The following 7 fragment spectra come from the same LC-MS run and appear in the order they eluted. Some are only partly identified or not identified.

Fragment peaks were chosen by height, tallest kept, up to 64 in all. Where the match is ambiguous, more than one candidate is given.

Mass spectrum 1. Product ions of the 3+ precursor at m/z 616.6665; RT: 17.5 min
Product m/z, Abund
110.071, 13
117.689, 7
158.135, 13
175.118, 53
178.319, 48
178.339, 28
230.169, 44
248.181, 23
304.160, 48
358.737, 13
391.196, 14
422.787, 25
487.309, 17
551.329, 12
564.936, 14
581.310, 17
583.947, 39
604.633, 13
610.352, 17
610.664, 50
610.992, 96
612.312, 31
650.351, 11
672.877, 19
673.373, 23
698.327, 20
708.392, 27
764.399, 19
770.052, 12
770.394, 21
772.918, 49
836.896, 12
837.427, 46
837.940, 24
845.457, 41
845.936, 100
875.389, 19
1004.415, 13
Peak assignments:
precursor-NH3+++	610.99
y1	175.12
precursor-H2O+++	610.66
b9++	772.92
y2	304.16
b10++	837.43
intact tag	230.17
b8++	708.39
b3++	422.79
b7++ isotope	673.37
b7++	672.88
y7	875.39
b9-NH3++	764.40
b2	487.31
y8	1004.42
b5++	551.33
Assignment: (+229.16)-KEK(+229.16)EQNEAEER [75%] or K(+229.16)EK(+229.16)EQNEAEER [10%]

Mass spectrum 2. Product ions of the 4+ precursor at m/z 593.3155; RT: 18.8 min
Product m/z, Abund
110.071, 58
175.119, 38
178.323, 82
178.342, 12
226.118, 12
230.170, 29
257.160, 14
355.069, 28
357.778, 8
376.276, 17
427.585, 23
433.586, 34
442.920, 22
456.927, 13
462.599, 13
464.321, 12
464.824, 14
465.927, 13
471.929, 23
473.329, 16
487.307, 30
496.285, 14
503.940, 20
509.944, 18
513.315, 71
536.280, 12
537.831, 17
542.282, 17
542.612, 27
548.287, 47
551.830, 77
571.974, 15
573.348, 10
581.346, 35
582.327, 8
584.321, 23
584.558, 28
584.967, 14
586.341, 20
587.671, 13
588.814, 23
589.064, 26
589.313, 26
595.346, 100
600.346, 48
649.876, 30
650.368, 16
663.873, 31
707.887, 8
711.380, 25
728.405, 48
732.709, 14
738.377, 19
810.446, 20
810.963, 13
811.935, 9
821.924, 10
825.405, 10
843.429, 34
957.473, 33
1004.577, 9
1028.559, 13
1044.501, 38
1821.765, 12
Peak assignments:
b6++	595.35
b5++	551.83
y4	513.32
H immonium	110.07
y6	728.41
y5	600.35
b10+++	548.29
y1	175.12
y9	1044.50
y7	843.43
y8	957.47
b7++	663.87
b2	487.31
intact tag	230.17
precursor-NH3++++	589.06
precursor-NH3++++ isotope	589.31
y6-NH3	711.38
precursor-H2O++++	588.81
b8+++	471.93
b7+++	442.92
b6-H2O++	586.34
b9+++	509.94
y4-NH3	496.29
b15+++	732.71
y4++	257.16
internal PQ	226.12
b10++	821.92
y5-H2O	582.33
Assignment: EK(+229.16)K(+229.16)EESHSNDQSPQIR [95%]

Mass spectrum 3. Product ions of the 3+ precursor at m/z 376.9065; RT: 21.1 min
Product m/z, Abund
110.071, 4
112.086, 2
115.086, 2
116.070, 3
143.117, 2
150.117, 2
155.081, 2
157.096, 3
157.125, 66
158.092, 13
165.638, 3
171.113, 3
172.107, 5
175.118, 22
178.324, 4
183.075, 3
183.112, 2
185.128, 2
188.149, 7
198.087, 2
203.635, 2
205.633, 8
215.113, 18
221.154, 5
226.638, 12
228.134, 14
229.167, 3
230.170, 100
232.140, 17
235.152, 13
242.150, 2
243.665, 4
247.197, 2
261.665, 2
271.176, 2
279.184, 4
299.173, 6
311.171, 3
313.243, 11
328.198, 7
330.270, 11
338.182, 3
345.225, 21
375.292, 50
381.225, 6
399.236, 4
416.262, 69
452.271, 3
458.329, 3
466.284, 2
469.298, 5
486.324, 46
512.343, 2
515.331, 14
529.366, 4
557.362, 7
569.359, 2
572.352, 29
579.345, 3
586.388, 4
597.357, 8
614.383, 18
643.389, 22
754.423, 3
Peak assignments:
intact tag	230.17
y4	416.26
b2	486.32
y6	572.35
y1	175.12
y7	643.39
y3	345.23
y2-NH3	215.11
b4	614.38
y2	232.14
internal AGV	228.13
y5	515.33
b2-NH3++	235.15
y1-NH3	158.09
a1	330.27
b4-NH3	597.36
b3	557.36
y3-NH3	328.20
internal AGVA	299.17
b2-NH3	469.30
b3++	279.18
a3	529.37
y4-NH3	399.24
a4	586.39
b2++	243.67
internal GV	157.10
a2	458.33
internal VA	171.11
y8-NH3	754.42
internal AI	185.13
R-NH3 immonium	112.09
internal VA-CO	143.12
internal AIG	242.15
Assignment: K(+229.16)QAGVAIGR [75%] or (+229.16)-KQAGVAIGR [20%]

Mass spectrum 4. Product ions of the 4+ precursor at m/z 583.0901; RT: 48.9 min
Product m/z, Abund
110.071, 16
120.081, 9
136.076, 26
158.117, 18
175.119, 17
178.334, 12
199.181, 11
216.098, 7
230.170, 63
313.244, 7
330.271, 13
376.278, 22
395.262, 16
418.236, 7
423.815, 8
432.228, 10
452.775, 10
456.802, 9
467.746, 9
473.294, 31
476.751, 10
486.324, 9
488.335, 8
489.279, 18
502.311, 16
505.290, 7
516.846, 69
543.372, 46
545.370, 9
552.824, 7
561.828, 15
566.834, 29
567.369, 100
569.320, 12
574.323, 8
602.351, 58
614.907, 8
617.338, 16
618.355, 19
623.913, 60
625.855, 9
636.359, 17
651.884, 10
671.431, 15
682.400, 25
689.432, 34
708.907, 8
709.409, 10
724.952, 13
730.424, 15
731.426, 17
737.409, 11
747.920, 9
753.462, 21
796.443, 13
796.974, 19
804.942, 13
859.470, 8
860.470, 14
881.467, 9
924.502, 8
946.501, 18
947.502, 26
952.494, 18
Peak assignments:
y6++	567.37
y5++	516.85
intact tag	230.17
y7++	623.91
y8++	689.43
b2	473.29
Y immonium	136.08
y1	376.28
y10++	753.46
y11++	796.97
b3-H2O	618.36
b7	952.49
b3	636.36
a1	330.27
y9++	724.95
b4	737.41
b6-H2O++	432.23
a4	709.41
b7++	476.75
b6	881.47
b7-H2O++	467.75
y7-H2O++	614.91
a7	924.50
y3++	423.82
y4++	488.34
internal SGA	216.10
Assignment: K(+229.16)DYTSGAMLTGELK(+229.16)K(+229.16) [99%]

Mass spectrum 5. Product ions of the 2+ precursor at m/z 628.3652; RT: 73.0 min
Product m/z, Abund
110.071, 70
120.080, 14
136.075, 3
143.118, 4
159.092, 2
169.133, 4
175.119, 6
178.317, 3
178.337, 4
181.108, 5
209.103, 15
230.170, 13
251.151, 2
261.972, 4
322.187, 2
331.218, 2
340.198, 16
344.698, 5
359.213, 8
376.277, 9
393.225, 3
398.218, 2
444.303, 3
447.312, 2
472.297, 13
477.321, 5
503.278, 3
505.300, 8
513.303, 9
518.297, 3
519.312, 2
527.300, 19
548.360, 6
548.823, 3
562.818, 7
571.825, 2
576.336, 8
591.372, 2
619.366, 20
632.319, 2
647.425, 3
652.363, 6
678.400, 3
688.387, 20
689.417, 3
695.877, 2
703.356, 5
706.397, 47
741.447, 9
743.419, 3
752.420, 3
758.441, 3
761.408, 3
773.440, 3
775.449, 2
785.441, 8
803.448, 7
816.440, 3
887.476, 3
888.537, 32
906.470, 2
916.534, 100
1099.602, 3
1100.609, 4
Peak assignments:
b6	916.53
H immonium	110.07
b4	706.40
a6	888.54
b4-H2O	688.39
b3	619.37
b7++	527.30
y3	340.20
internal HA	209.10
F immonium	120.08
intact tag	230.17
b2	472.30
b5-H2O	785.44
b1	359.21
b5	803.45
b8++	562.82
internal HA-CO	181.11
a2	444.30
a4	678.40
b7-H2O++	518.30
internal LH	251.15
y3-H2O	322.19
a1	331.22
a3	591.37
Assignment: (+229.16)-ELFSPLHAL [99%]

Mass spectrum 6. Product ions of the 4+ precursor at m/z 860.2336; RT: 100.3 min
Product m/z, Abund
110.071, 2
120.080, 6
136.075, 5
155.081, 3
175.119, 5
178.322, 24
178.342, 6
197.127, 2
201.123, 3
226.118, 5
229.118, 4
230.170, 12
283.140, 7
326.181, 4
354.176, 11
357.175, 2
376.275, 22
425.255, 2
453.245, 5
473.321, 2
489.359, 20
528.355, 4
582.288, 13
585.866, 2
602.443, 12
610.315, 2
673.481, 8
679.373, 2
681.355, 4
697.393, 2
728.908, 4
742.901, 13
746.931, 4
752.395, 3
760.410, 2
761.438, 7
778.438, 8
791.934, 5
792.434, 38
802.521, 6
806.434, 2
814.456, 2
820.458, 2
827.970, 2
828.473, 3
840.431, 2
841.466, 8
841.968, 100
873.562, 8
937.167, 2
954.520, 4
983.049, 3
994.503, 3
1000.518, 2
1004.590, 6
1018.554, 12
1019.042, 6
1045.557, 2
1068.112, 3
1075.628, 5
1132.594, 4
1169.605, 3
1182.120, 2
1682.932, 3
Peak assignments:
b12++	841.97
b11++	792.43
y1	376.28
y2	489.36
b10++	742.90
y3	602.44
b17++	1018.55
intact tag	230.17
internal PGAGA	354.18
y4	673.48
y6	873.56
internal PGAG	283.14
y5	802.52
y7	1004.59
internal PGA	226.12
y8	1075.63
internal PGAGAV	453.25
internal ID	229.12
b6++	528.36
b15++	954.52
b19++	1132.59
internal ID-CO	201.12
internal PG	155.08
b12	1682.93
internal GAVE	357.18
b7++	585.87
internal VP	197.13
y26++++	760.41
Assignment: (+229.16)-AVK(+229.16)NAIDD(-18.01)GC(+57.02)VVPGAGAVEVAMAEALIK(+229.16) [80%] or (+229.16)-AVK(+229.16)NAID(-18.01)DGC(+57.02)VVPGAGAVEVAMAEALIK(+229.16) [10%] or something else [10%]

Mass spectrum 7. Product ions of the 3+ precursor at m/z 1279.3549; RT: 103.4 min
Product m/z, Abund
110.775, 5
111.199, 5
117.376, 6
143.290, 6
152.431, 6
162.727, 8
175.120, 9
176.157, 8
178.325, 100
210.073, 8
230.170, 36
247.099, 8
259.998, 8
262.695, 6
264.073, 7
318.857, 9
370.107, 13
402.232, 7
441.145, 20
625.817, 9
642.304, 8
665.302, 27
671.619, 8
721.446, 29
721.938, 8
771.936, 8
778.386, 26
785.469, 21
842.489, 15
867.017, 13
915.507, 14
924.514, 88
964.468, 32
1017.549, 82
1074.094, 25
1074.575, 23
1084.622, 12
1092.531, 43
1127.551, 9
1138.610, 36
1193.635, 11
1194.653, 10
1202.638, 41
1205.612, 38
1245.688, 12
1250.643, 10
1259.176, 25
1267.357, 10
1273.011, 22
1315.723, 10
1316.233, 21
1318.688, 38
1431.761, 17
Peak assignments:
y17++	1202.64
b9	1205.61
b10	1318.69
intact tag	230.17
y18++	1259.18
precursor-H2O+++	1273.01
y19++ isotope	1316.23
b11	1431.76
y17-H2O++	1193.64
y19++	1315.72
y1	175.12
Assignment: (+229.16)-EMATISEDVIIVTSSLTK(+229.16)DM(+15.99)TGK(+229.16)EDVYR as its M+1 isotope [25%] or (+229.16)-GFPTDATLDDIK(+229.16)EWLEDK(+229.16)GQVLNIQM(+15.99)R [15%] or something else [60%]

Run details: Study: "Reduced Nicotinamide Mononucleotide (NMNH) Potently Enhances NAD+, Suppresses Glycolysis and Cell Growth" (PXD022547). Organism: Homo sapiens. Conditions of this sample: material: cultured cells. Digestion of the proteins employed trypsin. Tandem mass spectra were obtained on Orbitrap Fusion Lumos by means of HCD fragmentation.